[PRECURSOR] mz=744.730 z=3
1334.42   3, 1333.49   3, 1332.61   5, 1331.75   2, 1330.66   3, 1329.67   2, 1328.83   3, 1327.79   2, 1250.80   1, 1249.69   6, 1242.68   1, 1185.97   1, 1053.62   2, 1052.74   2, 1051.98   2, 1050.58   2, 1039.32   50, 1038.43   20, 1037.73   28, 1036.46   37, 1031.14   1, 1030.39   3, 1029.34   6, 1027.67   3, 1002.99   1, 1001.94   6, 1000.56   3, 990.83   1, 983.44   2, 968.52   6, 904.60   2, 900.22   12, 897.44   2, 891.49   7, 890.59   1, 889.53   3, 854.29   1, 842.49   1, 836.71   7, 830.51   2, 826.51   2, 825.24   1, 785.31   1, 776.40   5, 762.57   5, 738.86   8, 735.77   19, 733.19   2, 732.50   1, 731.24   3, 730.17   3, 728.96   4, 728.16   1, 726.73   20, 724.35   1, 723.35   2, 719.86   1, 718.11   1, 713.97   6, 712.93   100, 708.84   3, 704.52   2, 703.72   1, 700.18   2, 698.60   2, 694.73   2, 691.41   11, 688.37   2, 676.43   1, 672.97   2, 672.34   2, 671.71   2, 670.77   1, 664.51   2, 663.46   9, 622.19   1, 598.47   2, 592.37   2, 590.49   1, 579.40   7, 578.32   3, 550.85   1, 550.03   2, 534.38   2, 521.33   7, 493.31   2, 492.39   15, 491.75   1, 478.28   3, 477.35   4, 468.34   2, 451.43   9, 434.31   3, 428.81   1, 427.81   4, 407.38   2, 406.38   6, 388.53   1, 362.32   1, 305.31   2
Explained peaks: 451.43 = y1 | 427.81 = y4^2 | 492.39 = y5^2 | 550.03 = y6^2 | 728.96 = y10^2 | 900.22 = y13^2 | 663.46 = b3 | 889.53 = b5 | 1249.69 = b9 | 406.38 = a1 | 664.51 = b3 isotope | 890.59 = b5 isotope | 1250.80 = b9 isotope
Peptide call: [TMTpro]-ETQIITGSDESC[Carbamidomethyl]RK[TMTpro]
ID confidence: 99%
Runners-up: none close
Modified residues: a TMTpro tag on the N-terminus, carbamidomethylation on C12 and a TMTpro tag on K14
Molecular formula: C80[13C]14H160N22[15N]4O33S
Calculated mass: 2231.1713 Da
Cleavages seen: 8 of 13
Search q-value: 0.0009
Protein match: Claspin (CLSPN, Q9HAW4)

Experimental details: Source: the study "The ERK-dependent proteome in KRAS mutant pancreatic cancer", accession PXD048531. Species of origin: Homo sapiens. Conditions of this sample: material: cultured cells; health: pancreatic ductal adenocarcinoma (KRAS mutant); extract: total peptides (global proteome); multiplexed conditions: SCH772984 1 uM vs vehicle (DMSO), 1 h and 24 h; fraction: 15. Proteolytic enzyme: trypsin. Spectra from Orbitrap Fusion Lumos, fragmentation method CID. Expect fragment mass errors of up to 0.5 m/z.